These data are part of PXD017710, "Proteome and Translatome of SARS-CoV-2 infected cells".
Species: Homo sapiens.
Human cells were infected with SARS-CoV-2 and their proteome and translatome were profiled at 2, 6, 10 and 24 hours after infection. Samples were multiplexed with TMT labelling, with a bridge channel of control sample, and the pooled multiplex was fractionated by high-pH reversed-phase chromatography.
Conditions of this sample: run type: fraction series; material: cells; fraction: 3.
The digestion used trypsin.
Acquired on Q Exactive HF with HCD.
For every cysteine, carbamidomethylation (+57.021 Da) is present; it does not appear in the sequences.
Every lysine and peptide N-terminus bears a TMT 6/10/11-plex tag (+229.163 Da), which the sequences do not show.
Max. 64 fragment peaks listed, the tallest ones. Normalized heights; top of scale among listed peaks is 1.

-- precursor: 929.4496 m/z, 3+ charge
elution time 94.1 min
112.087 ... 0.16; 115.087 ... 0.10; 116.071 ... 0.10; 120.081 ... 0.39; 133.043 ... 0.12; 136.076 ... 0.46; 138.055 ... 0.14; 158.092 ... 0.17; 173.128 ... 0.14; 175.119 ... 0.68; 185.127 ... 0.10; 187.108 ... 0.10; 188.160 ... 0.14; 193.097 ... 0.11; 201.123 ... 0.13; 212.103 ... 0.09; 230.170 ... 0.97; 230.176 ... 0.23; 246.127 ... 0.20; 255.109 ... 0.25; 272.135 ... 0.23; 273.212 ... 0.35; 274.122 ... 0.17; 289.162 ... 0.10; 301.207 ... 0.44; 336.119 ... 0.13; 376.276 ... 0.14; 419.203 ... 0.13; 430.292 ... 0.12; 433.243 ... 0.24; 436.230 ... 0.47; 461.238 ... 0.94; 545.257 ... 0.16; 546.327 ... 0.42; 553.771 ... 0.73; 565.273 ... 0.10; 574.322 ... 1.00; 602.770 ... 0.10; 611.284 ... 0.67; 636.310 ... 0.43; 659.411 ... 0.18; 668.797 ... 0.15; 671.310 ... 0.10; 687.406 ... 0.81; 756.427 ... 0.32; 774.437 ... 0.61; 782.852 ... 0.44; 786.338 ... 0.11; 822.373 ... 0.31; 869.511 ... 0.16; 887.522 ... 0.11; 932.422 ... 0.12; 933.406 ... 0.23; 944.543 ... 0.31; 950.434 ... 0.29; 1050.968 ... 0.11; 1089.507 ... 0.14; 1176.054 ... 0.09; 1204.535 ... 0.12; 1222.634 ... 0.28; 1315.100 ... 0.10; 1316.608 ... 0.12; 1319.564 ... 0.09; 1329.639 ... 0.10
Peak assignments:
175.119,y1
289.162,y2
436.230,y3
565.273,y4
636.310,y5
822.373,y7
950.434,y8
553.771,y9 2+
611.284,y10 2+
668.797,y11 2+
782.852,y13 2+
301.207,b1
461.238,b2
574.322,b3
687.406,b4
774.437,b5
887.522,b6
944.543,b7
1222.634,b9
1176.054,b19 2+
158.092,y1-NH3
272.135,y2-NH3
419.203,y3-NH3
932.422,y8-H2O
933.406,y8-NH3
1089.507,y9-NH3
545.257,y9-NH3 2+
1204.535,y10-NH3
602.770,y10-NH3 2+
1319.564,y11-NH3
756.427,b5-H2O
869.511,b6-H2O
273.212,a1
433.243,a2
546.327,a3
659.411,a4
173.128,internal-IS-CO
201.123,internal-IS
246.127,internal-CL-CO
274.122,internal-CL
336.119,internal-GYD
112.087,imm(R-NH3)
120.081,imm(F)
133.043,imm(C(cam))
136.076,imm(Y)
230.170,cleaved tag
Suggested sequence: ACLISLGYDVEN(+0.98)DRQGEAEFNR (0.99)
PTMs: deamidation on N12
Elemental formula: C115[13C]4H185N32[15N]O42S
Calculated monoisotopic mass: 2785.3180 Da
Explained intensity: 87%
Bond coverage: 18 of 21
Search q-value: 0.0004
Order taken from the database: Y8-D9, V10-E11, G16-E17